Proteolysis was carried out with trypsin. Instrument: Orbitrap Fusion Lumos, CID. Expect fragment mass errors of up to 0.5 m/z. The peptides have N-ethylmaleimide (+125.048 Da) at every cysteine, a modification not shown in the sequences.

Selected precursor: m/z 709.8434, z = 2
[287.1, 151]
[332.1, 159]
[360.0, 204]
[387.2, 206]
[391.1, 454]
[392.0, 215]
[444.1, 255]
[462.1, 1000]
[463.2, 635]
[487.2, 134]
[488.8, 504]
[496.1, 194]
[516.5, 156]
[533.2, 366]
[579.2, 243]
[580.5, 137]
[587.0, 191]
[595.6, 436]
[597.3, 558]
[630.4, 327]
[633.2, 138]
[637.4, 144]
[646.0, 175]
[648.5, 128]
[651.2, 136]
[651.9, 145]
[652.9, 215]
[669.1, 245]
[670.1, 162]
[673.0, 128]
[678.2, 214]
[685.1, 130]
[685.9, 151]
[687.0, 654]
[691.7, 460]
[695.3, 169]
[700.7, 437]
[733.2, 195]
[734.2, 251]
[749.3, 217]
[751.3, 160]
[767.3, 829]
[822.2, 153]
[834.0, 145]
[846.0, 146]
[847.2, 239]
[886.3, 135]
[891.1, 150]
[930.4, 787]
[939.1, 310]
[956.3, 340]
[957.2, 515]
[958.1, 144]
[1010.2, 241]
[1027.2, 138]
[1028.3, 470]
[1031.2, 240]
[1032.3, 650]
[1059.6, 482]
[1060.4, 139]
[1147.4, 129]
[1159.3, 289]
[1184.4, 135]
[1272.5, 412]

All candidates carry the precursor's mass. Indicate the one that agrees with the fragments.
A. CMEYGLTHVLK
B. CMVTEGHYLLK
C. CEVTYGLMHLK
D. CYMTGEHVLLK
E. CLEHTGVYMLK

CMEYGLTHVLK, candidate A.

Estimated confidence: 99%
Matched peaks: y7 = 767.3, y8 = 930.4, y5 = 597.3, b3 = 488.8, y9 = 1059.6, prec-18^2 = 700.7, y10^2 = 595.6, b10 = 1272.5, b9 = 1159.3, y5-18 = 579.2, y7-18 = 749.3, b2 = 360.0, y4 = 496.1, a2 = 332.1, b6 = 822.2, b4 = 651.9